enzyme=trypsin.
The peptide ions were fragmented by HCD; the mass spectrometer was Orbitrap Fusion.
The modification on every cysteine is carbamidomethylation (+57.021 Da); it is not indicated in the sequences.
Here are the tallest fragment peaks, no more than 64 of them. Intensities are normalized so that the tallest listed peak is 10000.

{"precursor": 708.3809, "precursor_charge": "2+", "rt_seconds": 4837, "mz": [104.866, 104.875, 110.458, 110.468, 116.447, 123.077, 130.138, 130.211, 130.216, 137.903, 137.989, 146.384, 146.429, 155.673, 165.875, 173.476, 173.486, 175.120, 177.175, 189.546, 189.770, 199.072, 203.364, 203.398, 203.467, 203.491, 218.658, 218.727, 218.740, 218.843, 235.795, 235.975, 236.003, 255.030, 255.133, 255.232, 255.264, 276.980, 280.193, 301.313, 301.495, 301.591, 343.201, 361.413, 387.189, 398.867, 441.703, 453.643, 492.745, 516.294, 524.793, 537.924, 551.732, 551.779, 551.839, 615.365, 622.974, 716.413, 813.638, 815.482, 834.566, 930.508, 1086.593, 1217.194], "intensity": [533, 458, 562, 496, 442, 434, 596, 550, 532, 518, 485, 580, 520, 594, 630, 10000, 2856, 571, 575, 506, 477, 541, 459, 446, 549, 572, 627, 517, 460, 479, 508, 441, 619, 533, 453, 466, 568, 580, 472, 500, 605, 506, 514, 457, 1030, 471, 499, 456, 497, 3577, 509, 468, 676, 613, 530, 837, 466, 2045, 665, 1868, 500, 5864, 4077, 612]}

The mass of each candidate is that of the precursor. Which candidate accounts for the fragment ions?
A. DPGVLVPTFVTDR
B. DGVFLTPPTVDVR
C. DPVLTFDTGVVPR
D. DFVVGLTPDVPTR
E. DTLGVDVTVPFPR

Answer: E (DTLGVDVTVPFPR).

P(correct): 0.99
Annotated peaks:
ion	m/z
y1	175.120
y4	516.294
y5	615.365
y6	716.413
y7	815.482
y8	930.508
y10	1086.593
b4	387.189
b2-H2O	199.072